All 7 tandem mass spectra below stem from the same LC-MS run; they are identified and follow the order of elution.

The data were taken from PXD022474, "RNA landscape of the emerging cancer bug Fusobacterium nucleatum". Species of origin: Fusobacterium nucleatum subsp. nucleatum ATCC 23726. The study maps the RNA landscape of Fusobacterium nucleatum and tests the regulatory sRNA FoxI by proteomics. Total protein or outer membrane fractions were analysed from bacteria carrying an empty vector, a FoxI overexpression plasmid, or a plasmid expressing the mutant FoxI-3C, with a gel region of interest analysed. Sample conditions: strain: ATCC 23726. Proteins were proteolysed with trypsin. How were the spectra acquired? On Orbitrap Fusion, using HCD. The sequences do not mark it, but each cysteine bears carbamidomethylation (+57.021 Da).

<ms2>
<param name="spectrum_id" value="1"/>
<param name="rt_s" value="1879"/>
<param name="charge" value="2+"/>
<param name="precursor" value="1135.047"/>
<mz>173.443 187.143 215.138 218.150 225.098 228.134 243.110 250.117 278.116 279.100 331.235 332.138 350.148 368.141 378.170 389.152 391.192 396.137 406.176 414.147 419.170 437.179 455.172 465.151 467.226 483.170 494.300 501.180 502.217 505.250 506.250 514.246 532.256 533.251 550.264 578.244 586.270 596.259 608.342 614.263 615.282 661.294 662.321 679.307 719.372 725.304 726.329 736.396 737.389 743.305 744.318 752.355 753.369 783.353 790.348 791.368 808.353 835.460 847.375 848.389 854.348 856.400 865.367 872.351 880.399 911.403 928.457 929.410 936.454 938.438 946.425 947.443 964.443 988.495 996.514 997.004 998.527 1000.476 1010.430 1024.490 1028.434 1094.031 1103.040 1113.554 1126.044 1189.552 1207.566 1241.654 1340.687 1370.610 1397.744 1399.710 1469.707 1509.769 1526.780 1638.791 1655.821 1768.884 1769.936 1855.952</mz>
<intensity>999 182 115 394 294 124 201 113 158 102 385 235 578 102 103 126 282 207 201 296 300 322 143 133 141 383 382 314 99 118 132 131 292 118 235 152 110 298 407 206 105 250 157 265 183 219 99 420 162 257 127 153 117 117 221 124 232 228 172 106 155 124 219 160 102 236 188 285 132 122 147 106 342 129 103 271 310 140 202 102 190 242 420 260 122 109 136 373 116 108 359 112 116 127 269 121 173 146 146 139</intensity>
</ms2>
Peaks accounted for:
- 218.150: y2
- 331.235: y3
- 350.148: b3-CH4SO
- 396.137: b3-H2O
- 406.176: int(QNY)
- 414.147: b3
- 437.179: b4-CH4SO
- 467.226: int(HSLE)
- 483.170: b4-H2O
- 494.300: y4
- 501.180: b4
- 550.264: b5-CH4SO
- 586.270: a5
- 596.259: b5-H2O
- 608.342: y5
- 614.263: b5
- 679.307: b6-CH4SO
- 719.372: y6-NH3
- 725.304: b6-H2O
- 736.396: y6
- 743.305: b6
- 808.353: b7-CH4SO
- 835.460: y7
- 854.348: b7-H2O
- 865.367: b8-CH4SO
- 872.351: b7
- 928.457: y16^2
- 964.443: b9-CH4SO
- 988.495: y17-NH3^2
- 997.004: y17^2
- 998.527: y8
- 1010.430: b9-H2O
- 1028.434: b9
- 1103.040: p-CH4SO^2
- 1113.554: y9
- 1126.044: p-H2O^2
- 1207.566: b11-CH4SO
- 1241.654: y10
- 1397.744: y12
- 1509.769: y13-NH3
- 1526.780: y13
- 1638.791: y14-NH3
- 1655.821: y14
- 1768.884: y15
- 1855.952: y16
Shortlist:
1. EM[Oxidation]HSLEEGVKDYVQNYLAK 99%
Bonds covered: 15 of 18 | Neutral mass: 2268.079 Da

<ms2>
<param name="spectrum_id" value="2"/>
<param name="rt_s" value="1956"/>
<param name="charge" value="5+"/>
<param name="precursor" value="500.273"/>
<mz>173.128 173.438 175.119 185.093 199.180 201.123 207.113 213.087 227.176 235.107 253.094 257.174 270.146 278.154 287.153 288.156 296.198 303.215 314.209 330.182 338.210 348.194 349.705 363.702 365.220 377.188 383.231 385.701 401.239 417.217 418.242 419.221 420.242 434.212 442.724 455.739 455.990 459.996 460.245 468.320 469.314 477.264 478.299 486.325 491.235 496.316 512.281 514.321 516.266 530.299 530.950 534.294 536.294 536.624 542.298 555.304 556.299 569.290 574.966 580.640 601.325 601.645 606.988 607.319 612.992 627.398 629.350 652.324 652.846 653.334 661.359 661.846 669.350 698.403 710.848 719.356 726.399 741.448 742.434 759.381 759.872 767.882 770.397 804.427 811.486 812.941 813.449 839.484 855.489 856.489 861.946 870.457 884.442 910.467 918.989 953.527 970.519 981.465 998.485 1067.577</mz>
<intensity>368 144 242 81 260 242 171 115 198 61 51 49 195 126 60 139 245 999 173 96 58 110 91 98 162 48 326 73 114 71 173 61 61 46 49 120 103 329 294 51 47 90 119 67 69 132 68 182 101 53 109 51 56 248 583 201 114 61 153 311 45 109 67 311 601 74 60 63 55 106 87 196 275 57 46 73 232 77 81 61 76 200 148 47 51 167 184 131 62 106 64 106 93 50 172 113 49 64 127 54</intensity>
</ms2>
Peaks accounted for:
- 173.128: int(LS-CO)
- 175.119: y1
- 185.093: int(PD-CO)
- 199.180: a2
- 201.123: int(LS)
- 207.113: int(SF-CO)
- 213.087: int(PD)
- 227.176: b2
- 235.107: int(SF)
- 253.094: int(HD)
- 270.146: int(SLS-H2O)
- 278.154: y4^2
- 288.156: int(SLS)
- 296.198: b3-H2O
- 303.215: y2
- 314.209: b3
- 330.182: int(LSF-H2O)
- 348.194: int(LSF)
- 377.188: y6-NH3^2
- 385.701: y6^2
- 418.242: y3
- 434.212: y7-NH3^2
- 442.724: y7^2
- 491.235: y8-NH3^2
- 496.316: b5-H2O
- 514.321: b5
- 542.298: y13^3
- 555.304: y4
- 580.640: y14^3
- 612.992: y15^3
- 652.324: y5-NH3
- 652.846: y11-NH3^2
- 661.359: y11^2
- 669.350: y5
- 726.399: int(PDFRPL)
- 770.397: y6
- 804.427: y13-NH3^2
- 812.941: y13^2
- 813.449: y13^2 iso1
- 855.489: b15-H2O^2
- 861.946: y14-NH3^2
- 870.457: y14^2
- 884.442: y7
- 910.467: y15-NH3^2
- 918.989: y15^2
- 981.465: y8-NH3
- 998.485: y8
Shortlist:
1. LLSLSFPDFRPLINNTNHDKR 99%
Bonds covered: 15 of 20 | Neutral mass: 2496.329 Da

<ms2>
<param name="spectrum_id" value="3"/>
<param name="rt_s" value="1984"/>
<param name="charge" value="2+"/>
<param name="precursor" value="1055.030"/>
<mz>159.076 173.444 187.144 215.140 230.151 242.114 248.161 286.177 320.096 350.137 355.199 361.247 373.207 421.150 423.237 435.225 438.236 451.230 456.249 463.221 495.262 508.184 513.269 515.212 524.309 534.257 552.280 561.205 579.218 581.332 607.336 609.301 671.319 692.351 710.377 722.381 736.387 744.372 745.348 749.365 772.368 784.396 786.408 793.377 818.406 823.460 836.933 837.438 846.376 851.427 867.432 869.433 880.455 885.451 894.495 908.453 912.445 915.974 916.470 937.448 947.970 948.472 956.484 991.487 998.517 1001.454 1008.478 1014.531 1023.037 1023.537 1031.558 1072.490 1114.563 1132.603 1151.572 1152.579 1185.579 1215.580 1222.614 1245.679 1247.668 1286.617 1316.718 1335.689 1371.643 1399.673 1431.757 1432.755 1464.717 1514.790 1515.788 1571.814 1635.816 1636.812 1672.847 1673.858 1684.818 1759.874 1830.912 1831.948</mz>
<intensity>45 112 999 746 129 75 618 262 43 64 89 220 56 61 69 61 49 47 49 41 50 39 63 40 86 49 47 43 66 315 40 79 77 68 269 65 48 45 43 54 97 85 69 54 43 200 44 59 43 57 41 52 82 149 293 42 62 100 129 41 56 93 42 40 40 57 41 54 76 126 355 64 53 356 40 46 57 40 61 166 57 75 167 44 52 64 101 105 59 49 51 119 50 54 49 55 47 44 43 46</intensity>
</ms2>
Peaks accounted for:
- 159.076: int(AS)
- 187.144: a2
- 215.140: b2
- 230.151: y2-H2O
- 248.161: y2
- 286.177: b3
- 350.137: int(EGY)
- 355.199: b4-H2O
- 361.247: y3
- 373.207: b4
- 423.237: int(ALTH)
- 435.225: int(GYIT)
- 451.230: int(HAIE)
- 456.249: b5-H2O
- 463.221: int(IEGY)
- 513.269: b6-H2O
- 524.309: y4
- 581.332: y5
- 692.351: y6-H2O
- 710.377: y6
- 786.408: y15-CH4SO^2
- 793.377: b16^2
- 818.406: y15^2
- 823.460: y7
- 846.376: b9-H2O
- 880.455: y17-CH4SO^2
- 894.495: y8
- 912.445: y17^2
- 915.974: y18-CH4SO^2
- 916.470: y18-CH4SO^2 iso1
- 947.970: y18^2
- 948.472: y18^2 iso1
- 1014.531: y9-NH3
- 1023.037: p-CH4SO^2
- 1023.537: p-CH4SO^2 iso1
- 1031.558: y9
- 1132.603: y10
- 1151.572: b12-CH4SO
- 1152.579: b12-CH4SO iso1
- 1215.580: b12
- 1222.614: b13-CH4SO
- 1245.679: y11
- 1286.617: b13
- 1316.718: y12
- 1335.689: b14-CH4SO
- 1399.673: b14
- 1431.757: y13
- 1432.755: y13 iso1
- 1514.790: y14-CH4SO
- 1515.788: y14-CH4SO iso1
- 1571.814: y15-CH4SO
- 1635.816: y15
- 1636.812: y15 iso1
- 1684.818: b17-CH4SO
Shortlist:
1. TIASTGM[Oxidation]DALTHAIEGYITK 99%
Bonds covered: 16 of 19 | Neutral mass: 2108.045 Da

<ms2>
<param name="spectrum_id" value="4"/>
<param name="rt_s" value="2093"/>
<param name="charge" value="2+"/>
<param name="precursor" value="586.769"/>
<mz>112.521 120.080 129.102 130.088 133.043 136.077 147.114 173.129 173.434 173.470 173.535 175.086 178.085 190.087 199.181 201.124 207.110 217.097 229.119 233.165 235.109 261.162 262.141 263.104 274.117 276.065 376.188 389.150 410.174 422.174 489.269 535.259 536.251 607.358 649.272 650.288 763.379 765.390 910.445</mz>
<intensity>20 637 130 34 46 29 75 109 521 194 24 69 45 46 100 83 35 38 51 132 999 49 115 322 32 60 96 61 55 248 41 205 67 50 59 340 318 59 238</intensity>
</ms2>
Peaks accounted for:
- 120.080: immonium F
- 129.102: y1-H2O
- 130.088: y1-NH3
- 133.043: immonium C(cam)
- 147.114: y1
- 201.124: int(LD-CO)
- 229.119: int(LD)
- 233.165: int(FL-CO)
- 235.109: a2
- 261.162: int(FL)
- 262.141: y2
- 263.104: b2
- 276.065: int(CD)
- 376.188: int(FLD)
- 389.150: int(DLC)
- 410.174: b3
- 422.174: y3
- 535.259: y4
- 650.288: y5
- 763.379: y6
- 910.445: y7
Shortlist:
1. DFFLDLCDK 99%
Bonds covered: 7 of 8 | Neutral mass: 1171.523 Da

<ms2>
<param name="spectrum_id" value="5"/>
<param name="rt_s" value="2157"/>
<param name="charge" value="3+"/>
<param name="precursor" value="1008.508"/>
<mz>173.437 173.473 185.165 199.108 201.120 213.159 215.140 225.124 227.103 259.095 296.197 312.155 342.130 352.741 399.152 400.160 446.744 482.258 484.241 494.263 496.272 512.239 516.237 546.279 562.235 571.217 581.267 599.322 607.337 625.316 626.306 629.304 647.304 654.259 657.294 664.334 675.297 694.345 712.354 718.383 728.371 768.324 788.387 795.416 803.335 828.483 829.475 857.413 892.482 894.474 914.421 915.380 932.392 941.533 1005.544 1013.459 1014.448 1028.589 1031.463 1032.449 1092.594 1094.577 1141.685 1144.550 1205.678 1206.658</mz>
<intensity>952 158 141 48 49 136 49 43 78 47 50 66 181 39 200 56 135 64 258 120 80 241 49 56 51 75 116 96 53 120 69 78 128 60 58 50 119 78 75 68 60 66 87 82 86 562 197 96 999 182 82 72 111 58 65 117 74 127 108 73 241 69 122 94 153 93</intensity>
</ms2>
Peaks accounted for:
- 259.095: b2
- 342.130: int(PED)
- 399.152: int(PEDG)
- 446.744: y8^2
- 494.263: y4
- 607.337: y5
- 625.316: int(PEDGII)
- 647.304: int(PSTIM[Oxidation]T)
- 795.416: y7
- 803.335: b7
- 828.483: y8-CH4SO
- 892.482: y8
- 932.392: b8
- 1013.459: b9-H2O
- 1031.463: b9
- 1092.594: y10
- 1141.685: y11-CH4SO
- 1144.550: b10
- 1205.678: y11
Shortlist:
1. EEENSTLEVIYPEDGIISIPSTIM[Oxidation]TVK 90%
Bonds covered: 11 of 26 | Neutral mass: 3022.502 Da

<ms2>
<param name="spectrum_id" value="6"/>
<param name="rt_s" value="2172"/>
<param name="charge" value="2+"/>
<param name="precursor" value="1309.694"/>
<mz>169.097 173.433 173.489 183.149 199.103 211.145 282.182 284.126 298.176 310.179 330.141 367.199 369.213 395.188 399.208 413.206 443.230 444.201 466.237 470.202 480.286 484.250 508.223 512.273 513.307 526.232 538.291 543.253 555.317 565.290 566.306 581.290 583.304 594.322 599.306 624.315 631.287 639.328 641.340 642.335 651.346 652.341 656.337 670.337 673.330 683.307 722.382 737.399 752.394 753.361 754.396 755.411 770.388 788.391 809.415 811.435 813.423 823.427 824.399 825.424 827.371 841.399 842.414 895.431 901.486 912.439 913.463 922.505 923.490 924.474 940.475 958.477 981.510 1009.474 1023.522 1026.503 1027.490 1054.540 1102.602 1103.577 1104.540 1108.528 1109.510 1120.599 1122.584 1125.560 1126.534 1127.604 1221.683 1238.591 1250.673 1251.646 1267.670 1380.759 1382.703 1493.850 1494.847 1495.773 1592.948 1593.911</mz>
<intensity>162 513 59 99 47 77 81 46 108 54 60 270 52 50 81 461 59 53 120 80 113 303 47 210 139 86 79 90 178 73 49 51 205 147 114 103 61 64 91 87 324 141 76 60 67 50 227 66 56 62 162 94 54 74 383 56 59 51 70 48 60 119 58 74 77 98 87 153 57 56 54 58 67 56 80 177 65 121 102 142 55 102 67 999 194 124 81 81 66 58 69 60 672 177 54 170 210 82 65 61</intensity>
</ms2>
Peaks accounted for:
- 169.097: b2
- 183.149: int(PL-CO)
- 211.145: int(PL)
- 282.182: b3
- 298.176: int(PLS)
- 310.179: y2
- 330.141: int(SGNA)
- 367.199: y3
- 369.213: b4
- 413.206: int(PLSD)
- 466.237: b5-H2O
- 480.286: y4
- 512.273: int(PLSDV)
- 555.317: a6
- 565.290: b6-H2O
- 583.304: b6
- 594.322: y5
- 599.306: int(PLSDVS)
- 651.346: y6
- 652.341: b7-H2O
- 670.337: b7
- 722.382: y7
- 809.415: y8
- 841.399: b9
- 895.431: b10-NH3
- 912.439: b10
- 922.505: y9
- 1009.474: b11-NH3
- 1026.503: b11
- 1102.602: y11-H2O
- 1103.577: y11-NH3
- 1108.528: b12-NH3
- 1120.599: y11
- 1125.560: b12
- 1267.670: y12
- 1380.759: y13
- 1493.850: y14
- 1494.847: y14 iso1
Shortlist:
1. APLSDVSGNANVLIFPTLSAGNIGYK 99%
Bonds covered: 20 of 25 | Neutral mass: 2617.373 Da

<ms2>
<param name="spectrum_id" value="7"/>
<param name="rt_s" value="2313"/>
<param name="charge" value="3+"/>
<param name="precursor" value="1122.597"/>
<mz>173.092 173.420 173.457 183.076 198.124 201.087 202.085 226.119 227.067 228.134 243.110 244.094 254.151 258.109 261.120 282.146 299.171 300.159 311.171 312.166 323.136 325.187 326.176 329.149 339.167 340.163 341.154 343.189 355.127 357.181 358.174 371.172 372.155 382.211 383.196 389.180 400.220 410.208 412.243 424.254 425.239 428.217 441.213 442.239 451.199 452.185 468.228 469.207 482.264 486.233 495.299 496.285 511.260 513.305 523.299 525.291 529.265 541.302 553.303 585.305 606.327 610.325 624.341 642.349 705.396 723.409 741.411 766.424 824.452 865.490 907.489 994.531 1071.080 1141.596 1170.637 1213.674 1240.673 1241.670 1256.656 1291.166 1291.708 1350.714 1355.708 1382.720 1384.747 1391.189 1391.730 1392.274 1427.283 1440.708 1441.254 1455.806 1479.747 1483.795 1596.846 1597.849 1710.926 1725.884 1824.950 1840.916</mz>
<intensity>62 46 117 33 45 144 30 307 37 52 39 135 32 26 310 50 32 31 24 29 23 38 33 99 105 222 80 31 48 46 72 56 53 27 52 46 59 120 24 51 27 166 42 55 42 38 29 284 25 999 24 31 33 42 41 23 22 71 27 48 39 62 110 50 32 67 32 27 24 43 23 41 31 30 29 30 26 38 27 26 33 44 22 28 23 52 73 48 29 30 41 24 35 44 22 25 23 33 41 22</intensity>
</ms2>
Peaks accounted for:
- 173.092: a2
- 183.076: b2-H2O
- 198.124: int(PQ-CO)
- 201.087: b2
- 226.119: int(PQ)
- 228.134: int(LN)
- 243.110: y2-H2O
- 244.094: y2-NH3
- 261.120: y2
- 282.146: b3-H2O
- 299.171: int(AVGA)
- 300.159: b3
- 325.187: int(VPQ)
- 339.167: b4-H2O
- 340.163: int(PQN)
- 357.181: b4
- 372.155: y3-NH3
- 389.180: y3
- 400.220: a5
- 410.208: b5-H2O
- 424.254: int(PLVN)
- 428.217: b5
- 469.207: y4-NH3
- 486.233: y4
- 513.305: a6
- 541.302: b6
- 553.303: int(PLVNE)
- 585.305: y5
- 624.341: b7-H2O
- 642.349: b7
- 723.409: b8-H2O
- 741.411: b8
- 824.452: b9-H2O
- 1170.637: b12
- 1350.714: y12
- 1382.720: b26-NH3^2
- 1479.747: y13
- 1725.884: y15
- 1840.916: y16
Shortlist:
1. EAVGAITVTTLNNIKDFVEGRPLVNEVPQNQ 99%
Bonds covered: 16 of 30 | Neutral mass: 3364.769 Da